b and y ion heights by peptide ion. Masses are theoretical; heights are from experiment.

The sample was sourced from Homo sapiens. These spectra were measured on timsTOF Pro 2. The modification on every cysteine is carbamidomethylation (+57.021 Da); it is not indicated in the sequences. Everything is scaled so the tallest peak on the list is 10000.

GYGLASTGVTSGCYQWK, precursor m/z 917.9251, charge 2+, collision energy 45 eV
278.114   1740 b3
391.198   5762 b4
462.235   4402 b5
549.267   5488 b6
806.404   3423 b9
841.366   3533 y6
928.398   10000 y7
1029.446   4890 y8
1128.514   489 y9
1185.536   2827 y10
1373.615   1576 y12
1374.599   7339 b14

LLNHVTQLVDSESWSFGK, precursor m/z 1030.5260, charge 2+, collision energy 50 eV
438.235   5874 y4
478.277   3503 b4
577.346   6382 b5
624.314   3447 y5
678.393   3955 b6
711.346   3672 y6
806.452   1356 b7
919.536   2485 b8
927.421   10000 y8
1018.604   4746 b9
1133.631   1412 b10
1254.600   5254 y11
1483.706   3728 y13

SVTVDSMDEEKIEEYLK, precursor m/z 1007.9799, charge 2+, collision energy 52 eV
552.303   9023 y4
794.429   6157 y6
922.524   10000 y7
1051.567   7012 y8
1180.610   4878 y9
1426.677   671 y11
1513.709   3232 y12

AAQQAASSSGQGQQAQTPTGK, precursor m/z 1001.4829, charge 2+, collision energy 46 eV
399.199   4863 b4
402.235   10000 y4
470.236   4646 b5
503.282   7378 y5
541.273   4973 b6
628.305   3389 b7
702.378   3826 y7
715.337   7324 b8
1287.629   3005 y13
1371.625   3389 b15

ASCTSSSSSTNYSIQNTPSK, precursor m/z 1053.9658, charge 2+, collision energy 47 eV
331.198   10000 y3
420.155   5508 b4
432.245   7075 y4
507.187   3606 b5
546.288   7549 y5
674.347   5986 y6
681.251   6870 b7
787.431   3945 y7
874.463   6328 y8
1037.526   6396 y9
1426.681   2177 y13